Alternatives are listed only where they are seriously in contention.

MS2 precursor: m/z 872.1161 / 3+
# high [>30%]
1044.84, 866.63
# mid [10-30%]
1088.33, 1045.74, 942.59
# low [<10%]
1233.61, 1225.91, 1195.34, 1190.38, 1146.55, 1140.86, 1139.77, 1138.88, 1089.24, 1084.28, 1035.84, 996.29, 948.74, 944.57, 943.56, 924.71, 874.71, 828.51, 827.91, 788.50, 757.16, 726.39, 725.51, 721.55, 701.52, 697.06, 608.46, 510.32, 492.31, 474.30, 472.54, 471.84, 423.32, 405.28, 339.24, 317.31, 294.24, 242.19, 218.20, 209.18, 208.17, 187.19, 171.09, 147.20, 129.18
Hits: {"QPLTSPGSVSSSRDSSVPGSPSSIVAK": "99%"}
Elemental formula: C109H184N32O42
Calculated monoisotopic mass: 2613.3246 Da
Bond coverage: 9 of 26
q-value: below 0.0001
Protein's organism: Mus musculus
Measured neutral mass: 2613.326 Da
Assignments: 218.20 y2, 701.52 y7, 942.59 y10, 471.84 y10²⁺, 874.71 y18²⁺, 996.29 y21²⁺, 1044.84 y22²⁺, 1088.33 y23²⁺, 1138.88 y24²⁺, 1195.34 y25²⁺, 827.91 b17-H2O²⁺, 943.56 y10 M+1

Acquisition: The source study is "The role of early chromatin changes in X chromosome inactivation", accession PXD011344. Biological source: Mus musculus. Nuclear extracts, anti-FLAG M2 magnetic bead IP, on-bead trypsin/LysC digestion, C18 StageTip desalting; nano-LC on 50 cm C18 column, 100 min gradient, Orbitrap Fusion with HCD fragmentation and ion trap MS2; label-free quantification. Sample conditions: strain: TX1072 female embryonic stem cell line or derived clone; material: embryonic stem cell nuclear extract; extract: anti-FLAG immunoprecipitation, on-bead digest. Cleaved with trypsin. Instrument: Orbitrap Fusion, HCD. Expect fragment mass errors of up to 0.5 m/z.